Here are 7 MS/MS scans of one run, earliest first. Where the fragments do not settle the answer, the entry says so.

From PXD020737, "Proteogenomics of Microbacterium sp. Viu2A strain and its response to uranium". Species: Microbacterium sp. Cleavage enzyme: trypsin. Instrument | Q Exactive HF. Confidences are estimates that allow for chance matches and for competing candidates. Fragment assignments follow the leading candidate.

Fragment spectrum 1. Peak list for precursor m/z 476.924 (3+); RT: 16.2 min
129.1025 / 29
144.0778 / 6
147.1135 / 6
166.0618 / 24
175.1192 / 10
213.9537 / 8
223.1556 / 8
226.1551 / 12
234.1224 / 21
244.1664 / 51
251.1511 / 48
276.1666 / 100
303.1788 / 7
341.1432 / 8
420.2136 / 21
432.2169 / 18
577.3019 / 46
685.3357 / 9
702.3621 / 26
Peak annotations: 175.1192 is y1, 276.1666 is y2, 420.2136 is b8^2+, 577.3019 is b11^2+, 702.3621 is b7
Likeliest peptide: [Acetyl]-LLSASTSHGTRTR
Certainty: 90%
Observed mass: 1427.750 Da
Order not shown by the fragments: L1-S7, G9-R11

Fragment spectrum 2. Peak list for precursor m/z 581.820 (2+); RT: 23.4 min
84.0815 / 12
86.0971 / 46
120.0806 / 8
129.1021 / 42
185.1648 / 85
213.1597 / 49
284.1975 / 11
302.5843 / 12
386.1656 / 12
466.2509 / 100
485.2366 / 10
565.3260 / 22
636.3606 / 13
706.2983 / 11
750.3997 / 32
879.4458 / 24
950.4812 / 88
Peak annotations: 86.0971 is immonium L/I, 185.1648 is a2, 213.1597 is b2, 284.1975 is b3, 386.1656 is internal-AENA, 466.2509 is y4, 565.3260 is y5, 636.3606 is y6, 750.3997 is y7, 879.4458 is y8, 950.4812 is y9
Likeliest peptide: IVAENAVPHGR
Certainty: 99%
Observed mass: 1161.625 Da
Order not shown by the fragments: I1-V2, P8-R11

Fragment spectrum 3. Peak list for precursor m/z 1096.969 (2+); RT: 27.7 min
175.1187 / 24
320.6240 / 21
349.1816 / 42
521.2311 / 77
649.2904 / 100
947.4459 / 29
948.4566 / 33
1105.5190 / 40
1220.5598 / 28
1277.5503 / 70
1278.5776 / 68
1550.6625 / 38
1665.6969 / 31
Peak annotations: 175.1187 is y1, 349.1816 is y3, 521.2311 is y5, 649.2904 is y6, 947.4459 is y10, 948.4566 is y10 13C, 1105.5190 is y12, 1220.5598 is y13, 1277.5503 is y14
Likeliest peptide: VGGADEDSGQGDGTGGAIQGDSSR
Certainty: 90%
Observed mass: 2191.923 Da
Order not shown by the fragments: V1-Q10, G13-T14, G15-I18, G20-D21

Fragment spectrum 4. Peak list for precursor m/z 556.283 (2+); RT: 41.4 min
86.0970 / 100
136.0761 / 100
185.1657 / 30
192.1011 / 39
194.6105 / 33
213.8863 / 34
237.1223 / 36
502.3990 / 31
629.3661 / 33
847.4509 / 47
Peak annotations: 86.0970 is immonium L/I, 136.0761 is immonium Y, 237.1223 is a2, 629.3661 is y6, 847.4509 is y8
Likeliest peptide: YTSMALAQAR
Certainty: 60%
Competing matches: other [40%]
Observed mass: 1110.551 Da

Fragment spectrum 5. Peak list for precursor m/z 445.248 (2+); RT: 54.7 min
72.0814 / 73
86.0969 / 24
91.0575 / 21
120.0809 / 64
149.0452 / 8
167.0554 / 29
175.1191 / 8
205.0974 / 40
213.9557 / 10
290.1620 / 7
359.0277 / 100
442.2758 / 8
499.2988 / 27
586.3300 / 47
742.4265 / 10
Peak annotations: 72.0814 is immonium V, 86.0969 is immonium L/I, 120.0809 is immonium F, 175.1191 is y1, 205.0974 is b2, 442.2758 is y4, 499.2988 is y5, 586.3300 is y6, 742.4265 is y8
Likeliest peptide: FGVSGPLGR
Certainty: 99%
Observed mass: 888.481 Da
Order not shown by the fragments: P6-G8

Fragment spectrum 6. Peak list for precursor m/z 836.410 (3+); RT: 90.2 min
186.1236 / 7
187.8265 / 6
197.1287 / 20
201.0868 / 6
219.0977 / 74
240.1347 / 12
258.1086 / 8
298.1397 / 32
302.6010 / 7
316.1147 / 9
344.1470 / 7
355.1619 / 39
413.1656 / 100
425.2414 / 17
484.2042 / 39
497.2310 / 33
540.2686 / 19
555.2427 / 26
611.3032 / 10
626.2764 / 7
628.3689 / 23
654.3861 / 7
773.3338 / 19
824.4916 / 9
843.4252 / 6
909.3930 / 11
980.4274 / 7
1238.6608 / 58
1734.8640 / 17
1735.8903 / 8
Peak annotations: 186.1236 is b2, 201.0868 is y2-18, 219.0977 is y2, 240.1347 is internal-APA, 258.1086 is internal-AAD, 298.1397 is internal-PAE, 316.1147 is internal-AED, 344.1470 is internal-LDD, 355.1619 is internal-DAPA, 413.1656 is internal-PAED, 425.2414 is internal-PVLD, 484.2042 is internal-PAEDA, 540.2686 is internal-PVLDD, 555.2427 is internal-PAEDAA, 611.3032 is internal-PVLDDA, 628.3689 is b6, 773.3338 is y8, 824.4916 is b8, 1238.6608 is b12
Likeliest peptide: GKLSLEPVLDDAPAADAAPAEDAAAE
Certainty: 60%
Competing matches: other [40%]
Observed mass: 2506.208 Da

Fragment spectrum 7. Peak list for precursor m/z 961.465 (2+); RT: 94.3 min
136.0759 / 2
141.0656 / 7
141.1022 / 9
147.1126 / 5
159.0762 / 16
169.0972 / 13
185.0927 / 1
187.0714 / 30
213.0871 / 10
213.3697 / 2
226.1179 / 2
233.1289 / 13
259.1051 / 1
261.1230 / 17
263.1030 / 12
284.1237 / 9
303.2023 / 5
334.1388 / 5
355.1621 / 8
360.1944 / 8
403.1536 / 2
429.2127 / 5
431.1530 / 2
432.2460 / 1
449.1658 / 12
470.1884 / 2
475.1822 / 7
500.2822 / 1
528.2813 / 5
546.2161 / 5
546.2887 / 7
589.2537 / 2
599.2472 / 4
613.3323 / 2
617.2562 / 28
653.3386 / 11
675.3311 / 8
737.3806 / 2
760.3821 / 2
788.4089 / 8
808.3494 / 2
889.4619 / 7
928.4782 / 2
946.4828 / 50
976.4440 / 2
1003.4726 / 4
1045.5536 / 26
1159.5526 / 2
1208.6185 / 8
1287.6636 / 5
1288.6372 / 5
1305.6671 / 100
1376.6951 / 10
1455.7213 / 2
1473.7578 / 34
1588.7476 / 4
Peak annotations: 136.0759 is immonium Y, 141.1022 is internal-PA-28, 147.1126 is y1, 159.0762 is a2, 169.0972 is internal-PA, 185.0927 is internal-DP-28, 187.0714 is b2, 213.0871 is internal-DP, 233.1289 is internal-PY-28, 261.1230 is internal-PY, 263.1030 is internal-FD, 284.1237 is internal-DPA, 303.2023 is y3, 334.1388 is b3, 360.1944 is internal-PYV, 429.2127 is internal-PAPY, 431.1530 is b4-18, 432.2460 is y4, 449.1658 is b4, 528.2813 is y5-18, 546.2161 is b5, 546.2887 is y5, 599.2472 is b6-18, 617.2562 is b6, 653.3386 is y12^2+, 675.3311 is y6, 737.3806 is y14^2+, 788.4089 is y7, 889.4619 is y8, 928.4782 is y9-18, 946.4828 is y9, 976.4440 is b9, 1045.5536 is y10, 1208.6185 is y11, 1287.6636 is y12-18, 1288.6372 is y12-17, 1305.6671 is y12, 1376.6951 is y13, 1473.7578 is y14
Likeliest peptide: GEFDPAPYVGTLENEGVK
Certainty: 99%
Observed mass: 1920.915 Da
Order not shown by the fragments: G1-E2, G16-V17